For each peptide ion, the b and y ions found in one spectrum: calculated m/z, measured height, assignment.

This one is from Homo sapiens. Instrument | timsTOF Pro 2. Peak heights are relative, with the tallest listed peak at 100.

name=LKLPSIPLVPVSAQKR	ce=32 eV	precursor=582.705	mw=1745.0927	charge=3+
| m/z | abundance | ion |
| :--- | :--- | :--- |
| 242.186 | 49 | b2 |
| 270.181 | 16 | b5++ |
| 303.214 | 50 | y2 |
| 355.270 | 89 | b3 |
| 375.250 | 63 | b7++ |
| 393.235 | 64 | y7++ |
| 431.272 | 93 | y3 |
| 452.323 | 29 | b4 |
| 502.310 | 83 | y4 |
| 539.355 | 45 | b5 |
| 547.838 | 30 | y10++ |
| 579.386 | 75 | b11++ |
| 589.342 | 71 | y5 |
| 652.439 | 13 | b6 |
| 688.410 | 66 | y6 |
| 785.463 | 100 | y7 |
| 786.498 | 79 | b15++ |
| 862.576 | 13 | b8 |
| 884.531 | 63 | y8 |
| 961.644 | 16 | b9 |
| 1094.668 | 86 | y10 |
| 1294.784 | 46 | y12 |
| 1504.921 | 13 | y14 |

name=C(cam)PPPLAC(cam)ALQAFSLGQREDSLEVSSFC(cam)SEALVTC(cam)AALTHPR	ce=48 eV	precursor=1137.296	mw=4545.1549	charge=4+
| m/z | abundance | ion |
| :--- | :--- | :--- |
| 636.317 | 23 | b6 |
| 1026.515 | 59 | y9 |
| 1056.504 | 77 | b19++ |
| 1125.583 | 25 | y10 |
| 1156.562 | 55 | b21++ |
| 1221.083 | 100 | b22++ |
| 1270.617 | 25 | b23++ |
| 1431.183 | 73 | b26++ |
| 1583.771 | 27 | b15 |

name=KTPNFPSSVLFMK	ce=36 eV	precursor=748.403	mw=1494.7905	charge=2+
| m/z | abundance | ion |
| :--- | :--- | :--- |
| 278.153 | 100 | y2 |
| 327.203 | 32 | b3 |
| 425.222 | 44 | y3 |
| 441.246 | 32 | b4 |
| 538.306 | 55 | y4 |
| 588.314 | 33 | b5 |
| 685.367 | 28 | b6 |
| 811.438 | 24 | y7 |
| 908.491 | 26 | y8 |
| 958.499 | 21 | b9 |
| 1055.559 | 40 | y9 |
| 1071.583 | 25 | b10 |
| 1169.602 | 11 | y10 |
| 1266.655 | 69 | y11 |
| 1349.692 | 13 | b12 |
| 1367.703 | 37 | y12 |

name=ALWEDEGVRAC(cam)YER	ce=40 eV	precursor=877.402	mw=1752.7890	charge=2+
| m/z | abundance | ion |
| :--- | :--- | :--- |
| 467.225 | 20 | y3 |
| 627.255 | 60 | y4 |
| 698.293 | 20 | y5 |
| 801.341 | 18 | b7 |
| 1010.484 | 100 | y8 |
| 1139.526 | 20 | y9 |

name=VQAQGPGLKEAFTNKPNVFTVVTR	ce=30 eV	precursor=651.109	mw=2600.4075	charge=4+
| m/z | abundance | ion |
| :--- | :--- | :--- |
| 228.134 | 59 | b2 |
| 276.167 | 32 | y2 |
| 375.235 | 75 | y3 |
| 474.303 | 40 | y4 |
| 575.351 | 39 | y5 |
| 580.843 | 9 | y10++ |
| 722.420 | 40 | y6 |
| 761.922 | 100 | y13++ |
| 926.010 | 46 | y16++ |
| 1032.584 | 59 | y9 |
| 1059.589 | 74 | y19++ |
| 1079.584 | 9 | b11 |
| 1088.100 | 25 | y20++ |
| 1327.700 | 11 | b13 |